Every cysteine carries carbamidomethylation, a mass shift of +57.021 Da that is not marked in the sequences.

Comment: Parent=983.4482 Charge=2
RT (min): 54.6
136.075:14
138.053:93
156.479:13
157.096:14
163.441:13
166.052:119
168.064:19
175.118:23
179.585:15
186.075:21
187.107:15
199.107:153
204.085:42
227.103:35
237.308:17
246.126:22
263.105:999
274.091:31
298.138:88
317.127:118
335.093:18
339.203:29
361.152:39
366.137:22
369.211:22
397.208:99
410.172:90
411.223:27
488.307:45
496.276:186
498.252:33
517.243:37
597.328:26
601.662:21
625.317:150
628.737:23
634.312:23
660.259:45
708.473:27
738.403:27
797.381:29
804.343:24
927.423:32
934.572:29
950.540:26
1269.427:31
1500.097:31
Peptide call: GVCISPEAIVTADGADFPM[+15.9949]
Confidence: 50%
Runners-up: GVCISPEAIVTADGADFP[+15.9949]M 15%; none of these 35%
Observed mass: 1964.882 Da
Assigned peaks (best match):
b2	157.096
y1	166.052
y2-64	199.107
int PE	227.103
y2	263.105
int PEA	298.138
b3	317.127
int CIS	361.152
y3	410.172
int PEAI	411.223
b5	517.243

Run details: Taxon: Homo sapiens. Digestion: trypsin. Instrument: Q Exactive (fragmentation by HCD).